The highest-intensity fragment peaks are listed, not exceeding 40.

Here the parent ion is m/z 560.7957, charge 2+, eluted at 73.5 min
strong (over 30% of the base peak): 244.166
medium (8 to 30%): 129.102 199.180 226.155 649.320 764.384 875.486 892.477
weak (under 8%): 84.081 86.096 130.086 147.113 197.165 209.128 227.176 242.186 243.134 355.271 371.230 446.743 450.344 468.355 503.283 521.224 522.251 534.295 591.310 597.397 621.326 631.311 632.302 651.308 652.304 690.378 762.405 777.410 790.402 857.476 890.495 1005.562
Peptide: ELEKVYDPK
Confidence: high, 85%
Modified residues: none
Formula: C51H81N11O17
Share of listed intensity explained: 53%
Bonds covered: 6 of 8
Precursor neutral mass: 1119.577 Da
Stretches of unproven order: E1-L2, E3-K4
Identified fragments:
244.166 → y2
129.102 → y1-H2O
226.155 → y2-H2O
147.113 → y1
762.405 → b6
86.096 → immonium L/I
522.251 → y4
84.081 → immonium K-NH3
243.134 → b2
371.230 → LEK internal
621.326 → y5
130.086 → y1-NH3

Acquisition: Digestion enzyme: trypsin. MS2 fragmentation method: HCD.